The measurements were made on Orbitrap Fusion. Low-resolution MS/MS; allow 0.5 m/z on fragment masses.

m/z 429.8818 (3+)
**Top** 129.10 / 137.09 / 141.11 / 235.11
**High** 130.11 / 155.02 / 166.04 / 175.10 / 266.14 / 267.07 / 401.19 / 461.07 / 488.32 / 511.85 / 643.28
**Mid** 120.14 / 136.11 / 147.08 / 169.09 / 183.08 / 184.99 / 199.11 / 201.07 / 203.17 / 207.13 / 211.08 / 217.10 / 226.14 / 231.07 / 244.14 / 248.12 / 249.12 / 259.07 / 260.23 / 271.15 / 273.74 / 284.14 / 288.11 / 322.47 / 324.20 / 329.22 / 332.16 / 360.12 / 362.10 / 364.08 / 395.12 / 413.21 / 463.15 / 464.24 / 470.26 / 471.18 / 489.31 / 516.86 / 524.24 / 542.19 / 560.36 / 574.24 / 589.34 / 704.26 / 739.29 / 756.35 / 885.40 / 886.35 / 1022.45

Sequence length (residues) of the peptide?
11 residues long.

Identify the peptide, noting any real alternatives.
APPHELTEEEK[Label:13C(6)15N(2)]
Posterior probability: 0.99

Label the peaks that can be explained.
155.02 y1 +K[Label:13C(6)15N(2)]; 284.14 y2 +E; 413.21 y3 +E; 207.13 y3(2+); 542.19 y4 +E; 643.28 y5 +T; 756.35 y6 +L; 885.40 y7 +E; 1022.45 y8 +H; 511.85 y8(2+); 560.36 y9(2+) +P; 169.09 b2 +AP; 266.14 b3 +P; 137.09 y1-H2O; 524.24 y4-H2O; 739.29 y6-NH3; 248.12 b3-H2O; 141.11 a2; 886.35 y7 isotope

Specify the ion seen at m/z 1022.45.
The ion y8 gives the peak at m/z 1022.45; it corresponds to the last 8 residues (HELTEEEK), charge 1+.

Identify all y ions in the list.
y1, y2, y3, y4, y5, y6, y7, y8 and y9.